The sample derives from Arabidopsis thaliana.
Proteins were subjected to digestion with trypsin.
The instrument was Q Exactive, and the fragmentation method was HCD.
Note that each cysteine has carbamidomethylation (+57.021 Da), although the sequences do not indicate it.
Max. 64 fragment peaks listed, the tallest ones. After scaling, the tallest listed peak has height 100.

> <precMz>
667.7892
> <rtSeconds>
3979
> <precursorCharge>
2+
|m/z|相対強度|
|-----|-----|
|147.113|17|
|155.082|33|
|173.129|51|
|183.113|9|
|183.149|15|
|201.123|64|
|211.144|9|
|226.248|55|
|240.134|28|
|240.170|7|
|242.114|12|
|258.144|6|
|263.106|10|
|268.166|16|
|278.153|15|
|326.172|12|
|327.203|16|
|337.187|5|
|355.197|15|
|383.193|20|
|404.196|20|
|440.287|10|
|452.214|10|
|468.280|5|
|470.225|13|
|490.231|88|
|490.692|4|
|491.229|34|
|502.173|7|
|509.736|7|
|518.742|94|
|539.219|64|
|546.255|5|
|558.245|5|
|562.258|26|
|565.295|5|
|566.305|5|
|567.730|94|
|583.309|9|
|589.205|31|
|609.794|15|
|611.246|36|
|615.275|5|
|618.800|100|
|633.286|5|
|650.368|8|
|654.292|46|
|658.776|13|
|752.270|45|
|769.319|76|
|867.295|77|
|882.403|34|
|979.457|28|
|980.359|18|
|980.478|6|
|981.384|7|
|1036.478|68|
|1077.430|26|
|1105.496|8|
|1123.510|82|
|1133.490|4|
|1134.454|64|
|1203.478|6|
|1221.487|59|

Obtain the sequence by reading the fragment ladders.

The precursor m/z of 667.7892 at charge 2+ translates to a neutral mass of 1333.564 Da.

For the y series, read from the C-terminus and start from water plus a proton (19.018):
y1 147.113: +128.095 = K
y2 278.153: +131.040 = M
y(n) 502.173: +224.020 = residues not identified by this step
y(n) 589.205: +87.032 = S
y(n) 752.270: +163.065 = Y
y(n) 867.295: +115.025 = D
y(n) 1077.430: +210.135 = a gap that could be L/I + P
y(n) 1134.454: +57.024 = G
y(n) 1221.487: +87.033 = S
From the end of the y ladder to the whole peptide (MH+): 113.08 = L/I

b series read N-terminus first; origin at a proton (1.007):
b2 201.123: +200.116 = a gap that could be L/I + S, or T + V
b3 258.144: +57.021 = G
b4 355.197: +97.053 = P
b5 468.280: +113.083 = L/I
b6 583.309: +115.029 = D

Result: LSGPLDYS[224.020]MK, incomplete where a mass is shown. Each L may be isoleucine.

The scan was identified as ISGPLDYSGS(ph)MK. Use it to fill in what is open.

The gap of 224.020 is GS(ph), calculated 224.020.
The whole peptide comes to 1333.563 Da, against 1333.564 measured.

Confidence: 98%
Marked peaks:
147.113: y1
155.082: internal-GP
173.129: a2
183.113: b2-18
183.149: internal-PL-28
201.123: b2
211.144: internal-PL
240.134: b3-18
242.114: internal-SGP
258.144: b3
268.166: internal-GPL
278.153: y2
326.172: internal-PLD
327.203: a4
337.187: b4-18
355.197: b4
383.193: internal-GPLD
404.196: y4-98
440.287: a5
468.280: b5
490.231: y9-98^2
490.692: y8^2
491.229: y5-98
502.173: y4
518.742: y10-98^2
539.219: y9^2
562.258: y11-98^2
565.295: b6-18
567.730: y10^2
583.309: b6
589.205: y5
611.246: y11^2
618.800: p-98^2
633.286: internal-PLDYSG
654.292: y6-98
752.270: y6
769.319: y7-98
867.295: y7
882.403: y8-98
979.457: y9-98
1036.478: y10-98
1077.430: y9
1123.510: y11-98
1134.454: y10
1203.478: y11-18
1221.487: y11